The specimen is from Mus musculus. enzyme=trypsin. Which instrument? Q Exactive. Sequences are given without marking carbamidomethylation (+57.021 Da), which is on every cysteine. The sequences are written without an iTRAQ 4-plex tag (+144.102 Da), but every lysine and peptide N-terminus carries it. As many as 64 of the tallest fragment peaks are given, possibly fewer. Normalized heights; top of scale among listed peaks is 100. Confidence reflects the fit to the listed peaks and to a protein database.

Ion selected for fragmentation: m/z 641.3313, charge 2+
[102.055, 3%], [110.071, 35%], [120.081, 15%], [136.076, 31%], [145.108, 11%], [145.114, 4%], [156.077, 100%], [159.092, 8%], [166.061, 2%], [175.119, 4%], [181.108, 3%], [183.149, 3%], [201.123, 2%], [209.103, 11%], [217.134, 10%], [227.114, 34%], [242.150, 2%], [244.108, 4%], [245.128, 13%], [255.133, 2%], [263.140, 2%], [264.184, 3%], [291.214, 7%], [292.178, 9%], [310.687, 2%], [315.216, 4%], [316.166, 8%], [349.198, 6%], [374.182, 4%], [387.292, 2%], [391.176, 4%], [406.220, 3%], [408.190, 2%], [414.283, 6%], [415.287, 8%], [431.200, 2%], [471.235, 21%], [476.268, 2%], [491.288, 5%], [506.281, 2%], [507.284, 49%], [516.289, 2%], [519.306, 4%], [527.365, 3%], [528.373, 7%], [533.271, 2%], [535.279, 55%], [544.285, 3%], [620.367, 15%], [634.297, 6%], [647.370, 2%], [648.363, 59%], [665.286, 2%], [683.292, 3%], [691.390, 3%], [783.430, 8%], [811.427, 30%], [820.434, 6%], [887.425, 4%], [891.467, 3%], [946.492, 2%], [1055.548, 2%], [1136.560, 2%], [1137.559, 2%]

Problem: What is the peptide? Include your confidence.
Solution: FGWIYPFAH - 0.99

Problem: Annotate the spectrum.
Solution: 156.08 [y1 +H], 227.11 [y2 +A], 374.18 [y3 +F], 471.24 [y4 +P], 634.30 [y5 +Y], 292.18 [b1 +F], 349.20 [b2 +G], 535.28 [b3 +W], 648.36 [b4 +I], 811.43 [b5 +Y], 1055.55 [b7 +PF], 209.10 [y2-H2O], 264.18 [a1], 507.28 [a3], 620.37 [a4], 783.43 [a5], 217.13 [PF-CO internal], 244.11 [GW internal], 245.13 [PF internal], 316.17 [PFA internal], 408.19 [YPF internal], 110.07 [imm H], 120.08 [imm F], 136.08 [imm Y], 159.09 [imm W], 145.11 [intact tag]

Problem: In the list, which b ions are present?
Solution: b1, b2, b3, b4, b5 and b7.

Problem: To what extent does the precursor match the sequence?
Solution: Theory gives m/z 641.3305; the error is then +1.3 ppm.

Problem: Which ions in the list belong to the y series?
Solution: y1, y2, y3, y4 and y5.